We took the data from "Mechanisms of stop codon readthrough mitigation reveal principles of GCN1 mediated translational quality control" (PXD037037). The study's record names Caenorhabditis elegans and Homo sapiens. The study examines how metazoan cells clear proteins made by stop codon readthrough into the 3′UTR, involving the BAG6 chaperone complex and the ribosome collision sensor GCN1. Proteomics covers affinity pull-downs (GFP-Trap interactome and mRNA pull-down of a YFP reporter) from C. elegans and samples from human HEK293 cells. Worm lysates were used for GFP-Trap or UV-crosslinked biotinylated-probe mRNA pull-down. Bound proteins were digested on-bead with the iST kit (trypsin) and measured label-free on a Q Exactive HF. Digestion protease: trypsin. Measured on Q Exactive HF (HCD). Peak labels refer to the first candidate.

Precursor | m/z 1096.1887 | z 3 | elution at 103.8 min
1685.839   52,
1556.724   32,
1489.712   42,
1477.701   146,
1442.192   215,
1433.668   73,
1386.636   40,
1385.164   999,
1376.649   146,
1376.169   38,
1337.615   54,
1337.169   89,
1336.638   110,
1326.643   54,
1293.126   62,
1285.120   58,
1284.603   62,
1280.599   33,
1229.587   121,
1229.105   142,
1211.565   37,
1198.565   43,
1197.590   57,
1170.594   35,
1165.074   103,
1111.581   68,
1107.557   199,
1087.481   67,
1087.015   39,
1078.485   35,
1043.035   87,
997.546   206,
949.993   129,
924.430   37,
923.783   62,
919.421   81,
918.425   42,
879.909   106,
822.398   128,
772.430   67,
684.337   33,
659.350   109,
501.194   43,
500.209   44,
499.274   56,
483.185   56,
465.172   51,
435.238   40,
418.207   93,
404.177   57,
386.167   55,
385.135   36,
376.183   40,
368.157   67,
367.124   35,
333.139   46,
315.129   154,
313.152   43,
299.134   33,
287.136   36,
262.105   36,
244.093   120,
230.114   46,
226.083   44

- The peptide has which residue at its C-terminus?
  Arginine, R.

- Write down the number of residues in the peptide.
  Length: 31 residues.

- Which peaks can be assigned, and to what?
  418.207 y4; 659.350 y7; 772.430 y8; 997.546 y10; 499.274 y10^2; 1111.581 y11; 1489.712 y14; 1685.839 y16; 949.993 y18^2; 1043.035 y19^2; 1107.557 y20^2; 1165.074 y21^2; 1229.105 y22^2; 1293.126 y23^2; 1336.638 y24^2; 1385.164 y25^2; 1442.192 y26^2; 1477.701 y27^2; 262.105 b3; 333.139 b4; 404.177 b5; 1556.724 b30^2; 287.136 y2-NH3; 1284.603 y23-NH3^2; 1376.169 y25-H2O^2; 1376.649 y25-NH3^2; 1433.668 y26-NH3^2; 244.093 b3-H2O; 315.129 b4-H2O; 386.167 b5-H2O; 500.209 b6-H2O; 501.194 b6-NH3; 376.183 a5; 230.114 int SAA; 299.134 int NPS; 313.152 int PSQ

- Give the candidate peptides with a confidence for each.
  - SSSAANPSQQDEWGRPVYSQNPQLGAIGGER	very high

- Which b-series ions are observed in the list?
  b3, b4, b5 and b30.

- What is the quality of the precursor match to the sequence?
  The computed m/z is 1096.1872; the error is therefore +1.3 ppm.